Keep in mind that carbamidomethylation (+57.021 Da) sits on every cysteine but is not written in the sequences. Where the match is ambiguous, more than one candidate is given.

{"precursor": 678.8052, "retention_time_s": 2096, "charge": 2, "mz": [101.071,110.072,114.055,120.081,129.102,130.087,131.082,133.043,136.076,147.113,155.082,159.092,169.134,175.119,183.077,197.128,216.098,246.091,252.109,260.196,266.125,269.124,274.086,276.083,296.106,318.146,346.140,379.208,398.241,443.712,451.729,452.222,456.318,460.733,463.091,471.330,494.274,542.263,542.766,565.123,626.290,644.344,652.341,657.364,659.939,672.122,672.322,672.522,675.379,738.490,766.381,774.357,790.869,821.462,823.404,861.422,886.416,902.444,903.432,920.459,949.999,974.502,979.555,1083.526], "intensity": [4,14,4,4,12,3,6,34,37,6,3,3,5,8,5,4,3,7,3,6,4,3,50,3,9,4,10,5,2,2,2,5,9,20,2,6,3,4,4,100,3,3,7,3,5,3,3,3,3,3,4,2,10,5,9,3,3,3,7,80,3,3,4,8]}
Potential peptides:
#1 (+42.01)-ACYPGNGTGYVR (near certain, 99%)
Modified residues: acetylation on the N-terminus | Calculated mass: 1355.5928 Da | Error: +2.2 ppm | Matched intensity: 52% | Observed mass: 1355.596 Da | Order not fixed by the main ion series: G7-T8, G9-V11
Identified fragments:
175.119  y1
494.274  y4
652.341  y6
766.381  y7
823.404  y8
920.459  y9
460.733  y9^2
1083.526  y10
542.263  y10^2
114.055  b1
274.086  b2
902.444  y9-H2O
903.432  y9-NH3
451.729  y9-H2O^2
452.222  y9-NH3^2
246.091  a2
155.082  int(PG)
216.098  int(GTG)
269.124  int(PGN)
318.146  int(YPG)
133.043  Imm-C(cam)
136.076  Imm-Y
542.766  y10^2 iso1

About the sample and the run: Organism of origin: Homo sapiens. Conditions of this sample: strain: HEK293T; medium: DMEM with 10% fetal calf serum and 2 mM glutamine; method: Q Exactive, HCD, label-free. The technique used to fragment the peptides was HCD.